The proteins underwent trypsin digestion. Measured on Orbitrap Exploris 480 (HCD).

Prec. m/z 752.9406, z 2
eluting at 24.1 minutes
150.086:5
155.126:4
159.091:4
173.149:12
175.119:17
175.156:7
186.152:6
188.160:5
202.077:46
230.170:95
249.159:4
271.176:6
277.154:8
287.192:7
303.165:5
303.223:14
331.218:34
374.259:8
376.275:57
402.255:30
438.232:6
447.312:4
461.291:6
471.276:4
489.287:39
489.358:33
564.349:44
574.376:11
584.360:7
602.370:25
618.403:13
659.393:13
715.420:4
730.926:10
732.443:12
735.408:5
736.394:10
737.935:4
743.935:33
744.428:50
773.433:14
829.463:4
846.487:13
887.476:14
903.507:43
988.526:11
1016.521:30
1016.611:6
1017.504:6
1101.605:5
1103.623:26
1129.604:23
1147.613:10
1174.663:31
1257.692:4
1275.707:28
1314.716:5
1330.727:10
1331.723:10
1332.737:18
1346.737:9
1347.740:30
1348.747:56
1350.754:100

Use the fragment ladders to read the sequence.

The precursor has m/z 752.9406 and charge 2+, which gives a neutral mass of 1503.867 Da.

y ladder, read from the C-terminal end, beginning with water plus a proton (19.018):
y1 376.275: +357.257 = K(+229.16)
y2 489.358: +113.083 = L/I
y3 618.403: +129.045 = E
y4 732.443: +114.040 = N
y5 846.487: +114.044 = N
y6 903.507: +57.020 = G
y8 1103.623: +200.116 = possibly L/I + S, or T + V (order not shown)
y9 1174.663: +71.040 = A
Step from the final y ion to the whole peptide (MH+): 330.21 = T with the terminal +229.16

With a proton (1.007) as the starting point, the b ladder from the N-terminus reads:
b1 331.218: +330.211 = T with the terminal +229.16
b2 402.255: +71.037 = A
b3 489.287: +87.032 = S
b4 602.370: +113.083 = L/I
b5 659.393: +57.023 = G
b6 773.433: +114.040 = N
b7 887.476: +114.043 = N
b8 1016.521: +129.045 = E
b9 1129.604: +113.083 = L/I
From the last b ion to the whole peptide (MH+, less water): 357.26 = K(+229.16)

matched_peptide = [TMT6plex]-TASLGNNELK[TMT6plex]; calculated_mass = 1503.866 Da. These steps cannot tell L from I.

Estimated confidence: firm
Marked peaks: 376.28 is y1, 489.36 is y2, 618.40 is y3, 732.44 is y4, 846.49 is y5, 903.51 is y6, 1103.62 is y8, 1174.66 is y9, 331.22 is b1, 402.26 is b2, 489.29 is b3, 602.37 is b4, 659.39 is b5, 773.43 is b6, 887.48 is b7, 1016.52 is b8, 1129.60 is b9, 715.42 is y4-17, 829.46 is y5-17, 471.28 is b3-18, 584.36 is b4-18, 303.22 is a1, 374.26 is a2, 461.29 is a3, 574.38 is a4, 988.53 is a8, 1101.61 is a9, 743.94 is p-18^2, 744.43 is p-17^2, 230.17 is tag ion